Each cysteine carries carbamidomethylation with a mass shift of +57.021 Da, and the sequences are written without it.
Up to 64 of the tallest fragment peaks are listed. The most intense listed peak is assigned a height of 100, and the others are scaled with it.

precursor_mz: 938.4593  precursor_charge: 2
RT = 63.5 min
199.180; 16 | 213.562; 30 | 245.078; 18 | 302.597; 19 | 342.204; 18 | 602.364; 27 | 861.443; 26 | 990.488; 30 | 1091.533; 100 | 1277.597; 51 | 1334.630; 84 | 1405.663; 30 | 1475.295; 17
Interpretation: LLDEAGWTEGSDGIREK
Match probability: 99%
Matched intensity: 86%
Cleavages seen: 8 of 16
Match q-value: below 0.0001
Order taken from the database: L1-D3, G10-D12, G13-K17
Interpreted peaks: a2 at 199.18; int. DE at 245.08; b3 at 342.20; y5 at 602.36; y8 at 861.44; y9 at 990.49; y10 at 1091.53; y11 at 1277.60; y12 at 1334.63; y13 at 1405.66

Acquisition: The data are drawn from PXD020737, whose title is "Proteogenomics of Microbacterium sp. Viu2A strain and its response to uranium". The specimen is from Microbacterium sp. Sample details: strain: Viu2A. Protease for the digest: trypsin. Acquisition instrument: Q Exactive HF.